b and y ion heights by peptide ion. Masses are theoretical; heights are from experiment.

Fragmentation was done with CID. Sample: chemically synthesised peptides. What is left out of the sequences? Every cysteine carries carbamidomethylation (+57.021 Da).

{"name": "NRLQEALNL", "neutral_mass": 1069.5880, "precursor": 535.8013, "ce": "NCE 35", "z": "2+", "mz_values": [246.145, 271.151, 356.690, 359.229, 384.235, 413.233, 430.266, 470.254, 478.780, 512.294, 559.309, 641.337, 687.367, 712.374, 800.451, 825.458, 939.501], "intensity_values": [28, 4, 2, 8, 3, 20, 8, 100, 2, 18, 8, 12, 2, 17, 4, 59, 5], "ion": ["y2", "b2", "b6(2+)", "y3", "b3", "b7(2+)", "y4", "b8(2+)", "y8(2+)", "b4", "y5", "b5", "y6", "b6", "y7", "b7", "b8"]}

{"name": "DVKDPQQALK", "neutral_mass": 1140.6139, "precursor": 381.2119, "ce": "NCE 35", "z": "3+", "mz_values": [147.113, 215.103, 230.150, 260.197, 331.234, 342.172, 343.198, 400.219, 406.201, 441.719, 458.225, 459.293, 464.267, 498.261, 513.801], "intensity_values": [3, 20, 1, 2, 6, 29, 8, 1, 6, 7, 10, 20, 100, 6, 5], "ion": ["y1", "b2", "y4(2+)", "y2", "y3", "b6(2+)", "b3", "y7(2+)", "b7(2+)", "b8(2+)", "b4", "y4", "y8(2+)", "b9(2+)", "y9(2+)"]}

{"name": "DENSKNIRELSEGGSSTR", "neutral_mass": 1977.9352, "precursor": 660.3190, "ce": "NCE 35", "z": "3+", "mz_values": [245.077, 276.167, 359.120, 363.199, 401.190, 446.152, 447.220, 450.231, 479.241, 507.252, 511.741, 543.762, 564.274, 574.247, 589.792, 600.304, 643.820, 646.334, 688.290, 693.316, 703.355, 708.342, 736.852, 765.363, 767.403, 780.348, 801.374, 808.879, 810.919, 852.395, 867.940, 893.432, 902.919, 932.461, 957.475, 1022.475], "intensity_values": [8, 1, 4, 3, 3, 7, 3, 4, 7, 13, 7, 6, 51, 20, 27, 13, 24, 23, 7, 23, 100, 15, 4, 6, 56, 46, 10, 4, 73, 4, 65, 10, 4, 3, 1, 7], "ion": ["b2", "y2", "b3", "y3", "b7(2+)", "b4", "y9(2+)", "y4", "b8(2+)", "y5", "y10(2+)", "b9(2+)", "y6", "b5", "y11(2+)", "b10(2+)", "b11(2+)", "y12(2+)", "b6", "y7", "y13(2+)", "b12(2+)", "b13(2+)", "b14(2+)", "y14(2+)", "y8", "b7", "b15(2+)", "y15(2+)", "b16(2+)", "y16(2+)", "y9", "b17(2+)", "y17(2+)", "b8", "y10"]}

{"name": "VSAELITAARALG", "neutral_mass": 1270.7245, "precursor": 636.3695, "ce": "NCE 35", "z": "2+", "mz_values": [189.123, 260.160, 387.187, 416.262, 487.299, 500.271, 506.793, 507.801, 542.311, 558.336, 586.835, 598.854, 613.356, 659.383, 714.403, 772.468, 785.440, 856.477, 885.552, 1012.579, 1014.594, 1083.616, 1085.631], "intensity_values": [2, 3, 2, 13, 17, 5, 20, 1, 100, 12, 2, 64, 16, 22, 3, 13, 9, 7, 3, 15, 2, 48, 3], "ion": ["y2", "y3", "b4", "y4", "y5", "b5", "b10(2+)", "y10(2+)", "b11(2+)", "y6", "y12(2+)", "b12(2+)", "b6", "y7", "b7", "y8", "b8", "b9", "y9", "b10", "y10", "b11", "y11"]}

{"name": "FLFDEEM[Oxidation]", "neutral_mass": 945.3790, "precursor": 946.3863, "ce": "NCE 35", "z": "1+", "mz_values": [295.096, 408.228, 424.138, 523.255, 539.165, 652.298, 686.234, 781.340, 799.318], "intensity_values": [9, 5, 5, 23, 39, 37, 82, 100, 4], "ion": ["y2", "b3", "y3", "b4", "y4", "b5", "y5", "b6", "y6"]}

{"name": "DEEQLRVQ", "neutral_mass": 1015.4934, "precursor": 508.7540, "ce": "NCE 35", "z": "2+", "mz_values": [147.076, 245.077, 246.145, 258.169, 374.119, 386.719, 402.246, 435.719, 451.241, 502.178, 515.330, 615.262, 643.389, 771.363, 772.431, 870.432], "intensity_values": [6, 32, 50, 11, 28, 18, 100, 6, 10, 7, 52, 51, 35, 68, 59, 54], "ion": ["y1", "b2", "y2", "y4(2+)", "b3", "y6(2+)", "y3", "b7(2+)", "y7(2+)", "b4", "y4", "b5", "y5", "b6", "y6", "b7"]}

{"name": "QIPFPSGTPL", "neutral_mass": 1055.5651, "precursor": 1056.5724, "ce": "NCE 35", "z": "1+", "mz_values": [486.271, 571.309, 718.377, 727.377, 815.430, 828.425, 925.478], "intensity_values": [2, 39, 1, 2, 100, 27, 2], "ion": ["b4", "y6", "y7", "b7", "y8", "b8", "b9"]}

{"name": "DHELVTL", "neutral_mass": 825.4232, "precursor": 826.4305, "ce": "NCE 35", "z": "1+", "mz_values": [253.093, 382.136, 495.220, 574.345, 594.288, 695.336, 711.404], "intensity_values": [5, 19, 43, 2, 100, 35, 5], "ion": ["b2", "b3", "b4", "y5", "b5", "b6", "y6"]}

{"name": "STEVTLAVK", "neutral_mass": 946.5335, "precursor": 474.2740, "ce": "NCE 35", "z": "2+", "mz_values": [147.113, 189.087, 246.181, 317.218, 318.130, 380.234, 417.198, 430.302, 518.246, 531.350, 630.419, 631.330, 702.367, 759.461, 801.435], "intensity_values": [5, 32, 7, 10, 12, 8, 15, 17, 5, 36, 47, 16, 4, 100, 9], "ion": ["y1", "b2", "y2", "y3", "b3", "y7(2+)", "b4", "y4", "b5", "y5", "y6", "b6", "b7", "y7", "b8"]}

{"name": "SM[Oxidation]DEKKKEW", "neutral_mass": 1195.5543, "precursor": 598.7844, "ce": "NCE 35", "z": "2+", "mz_values": [205.097, 235.075, 334.140, 350.102, 424.237, 432.218, 462.235, 479.144, 481.751, 496.740, 555.268, 590.330, 607.239, 718.425, 735.334, 847.467, 863.429, 962.494, 992.472], "intensity_values": [5, 5, 5, 9, 6, 12, 14, 10, 13, 67, 11, 100, 4, 14, 10, 12, 17, 22, 4], "ion": ["y1", "b2", "y2", "b3", "y6(2+)", "b7(2+)", "y3", "b4", "y7(2+)", "b8(2+)", "y8(2+)", "y4", "b5", "y5", "b6", "y6", "b7", "y7", "b8"]}

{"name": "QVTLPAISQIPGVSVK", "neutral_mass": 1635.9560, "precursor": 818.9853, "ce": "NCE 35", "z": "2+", "mz_values": [329.182, 333.213, 414.253, 442.266, 489.303, 586.356, 598.356, 610.356, 654.898, 699.440, 705.422, 723.440, 810.472, 827.499, 914.531, 938.531, 1027.615, 1051.615, 1098.652, 1195.704, 1304.757, 1308.789, 1409.836], "intensity_values": [3, 6, 2, 8, 1, 42, 21, 3, 6, 8, 9, 6, 59, 3, 31, 3, 8, 17, 3, 100, 7, 5, 10], "ion": ["b3", "y3", "y8(2+)", "b4", "y5", "y6", "y12(2+)", "b6", "y13(2+)", "y7", "y14(2+)", "b7", "b8", "y8", "y9", "b9", "y10", "b10", "y11", "y12", "b13", "y13", "y14"]}

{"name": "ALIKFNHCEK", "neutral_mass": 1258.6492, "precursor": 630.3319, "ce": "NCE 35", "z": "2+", "mz_values": [185.128, 276.155, 298.213, 412.742, 417.682, 426.307, 436.186, 481.729, 492.758, 538.271, 557.279, 573.245, 594.813, 687.288, 824.478, 834.356, 962.451, 984.508, 1075.535, 1113.551], "intensity_values": [5, 7, 11, 1, 2, 4, 23, 52, 6, 89, 32, 40, 8, 38, 24, 100, 41, 17, 11, 14], "ion": ["b2", "y2", "b3", "b7(2+)", "y6(2+)", "b4", "y3", "y7(2+)", "b8(2+)", "y8(2+)", "b9(2+)", "y4", "y9(2+)", "y5", "b7", "y6", "y7", "b8", "y8", "b9"]}

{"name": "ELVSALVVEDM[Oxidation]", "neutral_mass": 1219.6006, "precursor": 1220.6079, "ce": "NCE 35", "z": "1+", "mz_values": [410.123, 500.271, 509.191, 608.260, 613.356, 712.424, 721.344, 792.381, 811.492, 879.413, 940.535, 978.481, 1055.562], "intensity_values": [2, 7, 12, 22, 45, 100, 13, 11, 91, 22, 62, 9, 73], "ion": ["y3", "b5", "y4", "y5", "b6", "b7", "y6", "y7", "b8", "y8", "b9", "y9", "b10"]}

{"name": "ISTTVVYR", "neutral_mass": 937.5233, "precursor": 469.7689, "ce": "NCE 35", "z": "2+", "mz_values": [175.119, 201.123, 338.182, 369.711, 403.219, 437.251, 502.287, 536.319, 601.356, 637.367, 738.414, 825.446], "intensity_values": [12, 35, 29, 18, 12, 94, 35, 41, 6, 35, 100, 18], "ion": ["y1", "b2", "y2", "y6(2+)", "b4", "y3", "b5", "y4", "b6", "y5", "y6", "y7"]}